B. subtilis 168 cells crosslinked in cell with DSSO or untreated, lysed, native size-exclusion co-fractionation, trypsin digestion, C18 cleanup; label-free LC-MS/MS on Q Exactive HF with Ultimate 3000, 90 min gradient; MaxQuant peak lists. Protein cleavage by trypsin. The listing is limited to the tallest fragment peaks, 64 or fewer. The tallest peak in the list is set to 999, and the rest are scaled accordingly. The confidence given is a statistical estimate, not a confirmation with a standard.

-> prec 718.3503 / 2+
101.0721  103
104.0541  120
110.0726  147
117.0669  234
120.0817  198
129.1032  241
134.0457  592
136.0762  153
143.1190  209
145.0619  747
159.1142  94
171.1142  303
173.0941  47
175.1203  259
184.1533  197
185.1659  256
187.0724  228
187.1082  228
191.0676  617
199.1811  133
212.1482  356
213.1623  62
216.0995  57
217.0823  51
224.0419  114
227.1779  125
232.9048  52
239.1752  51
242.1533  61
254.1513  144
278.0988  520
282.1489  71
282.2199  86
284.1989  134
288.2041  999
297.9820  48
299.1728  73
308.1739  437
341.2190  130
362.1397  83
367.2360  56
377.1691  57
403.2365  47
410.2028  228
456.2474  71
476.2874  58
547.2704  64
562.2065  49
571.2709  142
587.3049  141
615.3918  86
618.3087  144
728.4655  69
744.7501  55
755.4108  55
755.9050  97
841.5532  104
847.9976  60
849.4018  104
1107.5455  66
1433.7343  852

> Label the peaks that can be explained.
y1: 134.0457
y2: 191.0676
y3: 278.0988
y4: 377.1691
y6: 587.3049
b2: 171.1142
b3: 284.1989
b4: 341.2190
b8: 849.4018
a2: 143.1190
imm(Y): 136.0762

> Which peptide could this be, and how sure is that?
GILGYSEEPLVSGD (confidence 0.99)

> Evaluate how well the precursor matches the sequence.
Calculated m/z: 718.3512; error: -1.2 ppm.

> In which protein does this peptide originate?
Glyceraldehyde-3-phosphate dehydrogenase 1 (gapA, P09124), residues 271 to 284.

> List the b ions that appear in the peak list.
b2, b3, b4 and b8.

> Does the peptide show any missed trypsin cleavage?
Missed sites: 0.